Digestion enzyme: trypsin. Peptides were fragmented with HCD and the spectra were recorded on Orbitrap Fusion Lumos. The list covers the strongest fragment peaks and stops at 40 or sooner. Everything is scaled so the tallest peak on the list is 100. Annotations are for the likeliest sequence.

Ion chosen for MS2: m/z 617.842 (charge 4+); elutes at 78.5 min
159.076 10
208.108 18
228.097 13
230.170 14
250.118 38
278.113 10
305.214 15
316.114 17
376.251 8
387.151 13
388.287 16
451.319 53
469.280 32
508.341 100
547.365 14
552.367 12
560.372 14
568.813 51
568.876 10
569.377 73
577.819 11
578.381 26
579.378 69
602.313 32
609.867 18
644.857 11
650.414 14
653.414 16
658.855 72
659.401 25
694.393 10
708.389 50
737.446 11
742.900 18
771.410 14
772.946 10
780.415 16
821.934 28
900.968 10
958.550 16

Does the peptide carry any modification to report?
Yes, the peptide carries a TMTpro tag on the N-terminus, phosphorylation on S7 and a TMTpro tag on K20.

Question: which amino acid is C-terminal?
K (lysine).

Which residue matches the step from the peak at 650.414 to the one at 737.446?
The gap equals 87.032 and corresponds to serine (S), which has a residue mass of 87.032.

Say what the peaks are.
159.076 int(GT) | 305.214 intact tag | 376.251 b1 | 451.319 y1 | 469.280 b7-H3PO4++ | 508.341 y2 | 579.378 y3 | 602.313 b9++ | 609.867 b10-H3PO4++ | 650.414 y4 | 658.855 b10++ | 659.401 b11-H3PO4++ | 708.389 b11++ | 737.446 y5 | 742.900 b12-H2O++ | 771.410 b13-H2O++ | 780.415 b13++ | 821.934 b14-H2O++ | 900.968 b16-H2O++

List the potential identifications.
#1 [TMTpro]-APARPAS[Phospho]PALVSGTASAAGK[TMTpro] (secure, 99%)

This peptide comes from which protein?
Specifically androgen-regulated gene protein (Sarg, Q8BI29), residues 391 to 410.